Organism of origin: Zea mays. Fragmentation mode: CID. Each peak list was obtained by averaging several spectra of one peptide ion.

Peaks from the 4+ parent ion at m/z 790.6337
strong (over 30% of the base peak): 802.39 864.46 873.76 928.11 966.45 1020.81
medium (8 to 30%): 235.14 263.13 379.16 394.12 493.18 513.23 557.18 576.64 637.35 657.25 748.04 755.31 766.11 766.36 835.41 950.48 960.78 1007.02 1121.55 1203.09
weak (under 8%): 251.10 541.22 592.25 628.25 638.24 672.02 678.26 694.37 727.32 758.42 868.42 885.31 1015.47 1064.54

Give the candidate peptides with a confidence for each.
  VYDYDVYNDLGDPDKNPAHQRPVLGGNK, probability 0.99

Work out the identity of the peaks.
235.14 a2, 263.13 b2, 394.12 int. DYD, 493.18 int. DYDV, 513.23 a4, 541.22 b4, 557.18 int. YDYD, 576.64 y16+++, 637.35 y12++, 638.24 b5-H2O, 694.37 y13++, 727.32 a6, 748.04 y21+++, 755.31 b6, 758.42 y14++, 802.39 y22+++, 835.41 y23+++, 864.46 y16++, 873.76 y24+++, 928.11 y25+++, 950.48 y18++, 966.45 y26+++, 1007.02 y19++, 1020.81 y27+++, 1064.54 y20++, 1121.55 y21++, 1203.09 y22++

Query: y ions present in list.
y12, y13, y14, y16, y18, y19, y20, y21, y22, y23, y24, y25, y26 and y27.

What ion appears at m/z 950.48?
Ion: y18++. m/z: 950.48. Corresponds to the last 18 residues (GDPDKNPAHQRPVLGGNK), charge 2+.